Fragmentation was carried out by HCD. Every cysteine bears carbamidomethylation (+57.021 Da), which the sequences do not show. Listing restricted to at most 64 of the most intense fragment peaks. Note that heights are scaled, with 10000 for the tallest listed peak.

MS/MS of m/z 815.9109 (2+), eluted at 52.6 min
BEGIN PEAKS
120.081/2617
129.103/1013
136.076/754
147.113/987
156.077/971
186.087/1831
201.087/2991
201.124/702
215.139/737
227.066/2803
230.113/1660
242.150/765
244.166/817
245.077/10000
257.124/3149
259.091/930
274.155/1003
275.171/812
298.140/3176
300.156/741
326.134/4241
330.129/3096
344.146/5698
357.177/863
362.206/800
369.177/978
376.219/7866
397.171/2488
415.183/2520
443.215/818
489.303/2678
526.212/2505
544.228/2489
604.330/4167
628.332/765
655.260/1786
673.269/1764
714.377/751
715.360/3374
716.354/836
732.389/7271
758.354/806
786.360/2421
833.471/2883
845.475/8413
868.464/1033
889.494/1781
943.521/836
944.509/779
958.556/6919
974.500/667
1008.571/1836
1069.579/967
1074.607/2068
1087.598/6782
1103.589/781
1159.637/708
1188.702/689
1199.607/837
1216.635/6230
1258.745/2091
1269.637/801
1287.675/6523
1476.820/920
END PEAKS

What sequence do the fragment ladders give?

The precursor's neutral mass is 1629.807 Da, given m/z 815.9109 and charge 2+.

y series, C-terminal end first, starting from the mass of water plus a proton (19.018):
y1 147.113: +128.095 = K
y2 275.171: +128.058 = Q
y3 376.219: +101.048 = T
y4 489.303: +113.084 = L/I
y5 604.330: +115.027 = D
y6 732.389: +128.059 = Q
y7 845.475: +113.086 = L/I
y8 958.556: +113.081 = L/I
y9 1087.598: +129.042 = E
y10 1216.635: +129.037 = E
y11 1287.675: +71.040 = A
Intact peptide (MH+) less the final y ion: 343.14 = a gap, left open

From the N-terminus, the b series, with one proton (1.007) as its origin:
b2 245.077: +244.070 = tentatively D + E, or M(+15.99) + P, order unknown
b3 344.146: +99.069 = V
b4 415.183: +71.037 = A
b5 544.228: +129.045 = E
b6 673.269: +129.041 = E

Combined: [gap 244.070]VAEELLQDLTQK. These steps give only the mass of each gap. Mass does not tell L from I, so L stands for either.

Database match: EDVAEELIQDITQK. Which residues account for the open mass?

The gap of 244.070 is ED, calculated 244.070.
Calculated mass 1629.810 Da; observed 1629.807 Da.

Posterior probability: 99%
Peak identities: 129.103 y(1)-H2O | 147.113 y(1) | 201.087 internal AE | 215.139 internal IT | 227.066 b(2)-H2O | 230.113 internal TQ | 242.150 internal IQ | 245.077 b(2) | 259.091 internal EE | 275.171 y(2) | 300.156 internal VAE | 326.134 b(3)-H2O | 330.129 internal AEE | 344.146 b(3) | 357.177 internal IQD | 376.219 y(3) | 397.171 b(4)-H2O | 415.183 b(4) | 443.215 internal AEEL | 489.303 y(4) | 526.212 b(5)-H2O | 544.228 b(5) | 604.330 y(5) | 655.260 b(6)-H2O | 673.269 b(6) | 714.377 y(6)-H2O | 715.360 y(6)-NH3 | 732.389 y(6) | 845.475 y(7) | 958.556 y(8) | 1087.598 y(9) | 1199.607 y(10)-NH3 | 1216.635 y(10) | 1287.675 y(11)